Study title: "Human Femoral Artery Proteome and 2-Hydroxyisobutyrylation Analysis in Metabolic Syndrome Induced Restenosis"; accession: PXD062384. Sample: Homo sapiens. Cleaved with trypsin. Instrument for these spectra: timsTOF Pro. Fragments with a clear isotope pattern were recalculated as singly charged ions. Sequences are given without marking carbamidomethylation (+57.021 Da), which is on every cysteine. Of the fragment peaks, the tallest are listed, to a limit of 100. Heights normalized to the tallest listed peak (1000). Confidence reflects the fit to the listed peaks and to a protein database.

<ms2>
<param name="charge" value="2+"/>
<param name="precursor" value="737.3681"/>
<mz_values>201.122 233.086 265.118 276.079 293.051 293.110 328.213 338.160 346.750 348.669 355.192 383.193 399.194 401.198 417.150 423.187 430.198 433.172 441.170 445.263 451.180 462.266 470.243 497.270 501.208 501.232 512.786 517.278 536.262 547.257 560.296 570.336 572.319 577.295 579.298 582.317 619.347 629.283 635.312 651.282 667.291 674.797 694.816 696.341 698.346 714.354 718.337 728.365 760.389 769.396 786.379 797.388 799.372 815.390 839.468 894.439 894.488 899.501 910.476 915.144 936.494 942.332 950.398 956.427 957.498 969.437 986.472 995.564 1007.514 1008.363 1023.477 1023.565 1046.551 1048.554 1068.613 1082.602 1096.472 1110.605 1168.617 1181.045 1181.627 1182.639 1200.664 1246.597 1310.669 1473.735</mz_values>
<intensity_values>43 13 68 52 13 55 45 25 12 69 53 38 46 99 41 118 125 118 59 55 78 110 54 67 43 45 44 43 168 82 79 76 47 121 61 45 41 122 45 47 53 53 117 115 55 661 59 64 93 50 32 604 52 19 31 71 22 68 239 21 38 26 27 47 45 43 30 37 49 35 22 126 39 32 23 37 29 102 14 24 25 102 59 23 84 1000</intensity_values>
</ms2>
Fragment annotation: 265.118 [a2]; 293.110 [b2]; 348.669 [y6-H2O²⁺]; 399.194 [y7²⁺]; 423.187 [a4]; 433.172 [b4-H2O]; 451.180 [b4]; 462.266 [y4]; 577.295 [y5]; 582.317 [y11-H2O²⁺]; 696.341 [y6-H2O]; 714.354 [y6]; 728.365 [precursor-H2O²⁺]; 760.389 [b7]; 797.388 [y7]; 910.476 [y8]; 1023.565 [y9]; 1110.605 [y10]; 1181.627 [y11]; 1310.669 [y12]; 1473.735 [precursor]
Proposed peptide: YEASILT(-h2o)HDSSIR
Probability: 90%
Formula: C64H100N18O22
Calculated monoisotopic mass: 1472.7260 Da
Explained intensity: 55%
Bond coverage: 9 of 12
From protein: Fibrinogen gamma chain (FGG, P02679)
Residues whose order the peaks leave open: S10-R13